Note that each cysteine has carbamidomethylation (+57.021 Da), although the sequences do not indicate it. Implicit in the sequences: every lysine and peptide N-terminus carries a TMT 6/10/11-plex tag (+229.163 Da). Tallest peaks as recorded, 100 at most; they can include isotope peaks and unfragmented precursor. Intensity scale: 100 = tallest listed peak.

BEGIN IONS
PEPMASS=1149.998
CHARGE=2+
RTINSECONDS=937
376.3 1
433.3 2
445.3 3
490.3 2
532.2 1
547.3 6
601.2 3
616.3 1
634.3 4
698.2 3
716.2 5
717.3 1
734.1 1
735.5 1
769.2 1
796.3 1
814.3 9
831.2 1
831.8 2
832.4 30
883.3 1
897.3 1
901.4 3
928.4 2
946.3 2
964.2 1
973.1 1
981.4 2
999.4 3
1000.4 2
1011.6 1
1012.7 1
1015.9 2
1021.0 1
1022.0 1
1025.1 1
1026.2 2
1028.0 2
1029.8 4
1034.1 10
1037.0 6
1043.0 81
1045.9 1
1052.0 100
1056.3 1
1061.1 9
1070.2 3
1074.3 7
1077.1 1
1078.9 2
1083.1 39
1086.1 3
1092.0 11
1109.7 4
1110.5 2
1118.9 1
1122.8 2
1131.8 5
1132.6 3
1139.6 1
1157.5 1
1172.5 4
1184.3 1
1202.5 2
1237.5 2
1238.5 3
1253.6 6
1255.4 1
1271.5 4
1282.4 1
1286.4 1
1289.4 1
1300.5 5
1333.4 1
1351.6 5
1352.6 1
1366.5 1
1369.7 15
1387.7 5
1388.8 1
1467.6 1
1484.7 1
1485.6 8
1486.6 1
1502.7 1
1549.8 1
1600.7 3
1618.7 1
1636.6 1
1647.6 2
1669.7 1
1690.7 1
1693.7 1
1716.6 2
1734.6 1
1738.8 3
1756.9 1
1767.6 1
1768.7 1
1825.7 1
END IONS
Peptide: SQSS[Phospho]DTEQQS[Phospho]PTSGGGK (confidence 60%); or SQS[Phospho]SDTEQQS[Phospho]PTSGGGK (confidence 35%)
Protein match: Eukaryotic translation initiation factor 4B (EIF4B, P23588); Position in protein: 495-511; Protein's organism: Homo sapiens
Peak assignments (best match): 445.3 b2, 547.3 y4, 601.2 b4-98, 634.3 y5, 716.2 b5-98, 814.3 b5, 832.4 y7, 901.4 y8-98, 946.3 b7-98, 999.4 y8, 1000.4 y8 13C, 1026.2 b7-18, 1172.5 b8, 1202.5 b9-98, 1238.5 y10-17, 1300.5 b9, 1369.7 b10-98, 1387.7 y12-98, 1388.8 y12-98 13C, 1485.6 y12, 1486.6 y12 13C, 1502.7 y13-98, 1600.7 y13, 1669.7 y14-98, 1768.7 b15-98, 1825.7 b16-98

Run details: Sample species: Homo sapiens. Experimental condition: strain: HEK293T; material: cells; extract: phosphopeptide enrichment (Fe-NTA); fraction: 1. Peptides were generated by digestion with trypsin. Tandem mass spectra were obtained on Orbitrap Fusion Lumos by means of CID fragmentation. Low-resolution MS/MS; allow 0.5 m/z on fragment masses.